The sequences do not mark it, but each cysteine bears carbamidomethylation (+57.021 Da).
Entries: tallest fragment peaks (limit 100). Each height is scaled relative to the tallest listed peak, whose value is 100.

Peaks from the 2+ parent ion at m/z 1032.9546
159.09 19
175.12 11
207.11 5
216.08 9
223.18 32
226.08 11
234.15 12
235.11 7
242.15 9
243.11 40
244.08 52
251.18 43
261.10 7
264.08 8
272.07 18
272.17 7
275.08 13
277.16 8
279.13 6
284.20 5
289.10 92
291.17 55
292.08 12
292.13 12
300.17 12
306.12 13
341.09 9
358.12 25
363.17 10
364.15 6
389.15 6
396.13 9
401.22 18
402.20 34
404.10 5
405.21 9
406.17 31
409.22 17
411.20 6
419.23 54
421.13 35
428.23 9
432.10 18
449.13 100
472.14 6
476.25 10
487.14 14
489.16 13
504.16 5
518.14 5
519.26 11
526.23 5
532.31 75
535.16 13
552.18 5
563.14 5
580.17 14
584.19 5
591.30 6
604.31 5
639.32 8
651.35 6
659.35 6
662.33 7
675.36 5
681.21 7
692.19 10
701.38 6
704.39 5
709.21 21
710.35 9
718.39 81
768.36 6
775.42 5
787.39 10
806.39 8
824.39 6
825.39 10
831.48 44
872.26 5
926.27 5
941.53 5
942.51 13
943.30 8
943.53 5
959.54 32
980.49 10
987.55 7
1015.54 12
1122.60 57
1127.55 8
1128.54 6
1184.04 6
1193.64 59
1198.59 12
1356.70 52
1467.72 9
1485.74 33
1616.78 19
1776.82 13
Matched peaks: 159.09 W immonium, 207.11 YA-28 internal, 234.15 y2, 235.11 YA internal, 242.15 QL internal, 264.08 CM-28 internal, 272.07 b2-17, 272.17 LW-28 internal, 275.08 NC internal, 289.10 b2, 291.17 y3, 292.08 CM internal, 292.13 YQ internal, 300.17 LW internal, 363.17 AYQ internal, 364.15 EYA internal, 401.22 y4-18, 402.20 y4-17, 405.21 YQL internal, 419.23 y4, 428.23 QLW internal, 432.10 b3-17, 449.13 b3, 476.25 AYQL internal, 526.23 YAYQ internal, 532.31 y5, 535.16 NCME internal, 552.18 a4, 563.14 b4-17, 580.17 b4, 584.19 CMEY internal, 591.30 YQLW internal, 692.19 b5-17, 709.21 b5, 718.39 y6, 831.48 y7, 941.53 y8-18, 942.51 y8-17, 959.54 y8, 1122.60 y9, 1193.64 y10, 1356.70 y11, 1467.72 y12-18, 1485.74 y12, 1616.78 y13, 1776.82 y14
Leading candidate: [Carbamyl]-MNCMEYAYQLWLQGSK [weak, 40%]; or none of these [weak, 60%]
Observed mass: 2063.895 Da

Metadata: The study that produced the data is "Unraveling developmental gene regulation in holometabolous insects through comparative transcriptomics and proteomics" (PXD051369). This one is from Bombyx mori. Sample details: material: whole animal; time: egg, freshly laid (white); stage: egg. Digestion enzyme: trypsin. Acquired on Orbitrap Exploris 480 with HCD.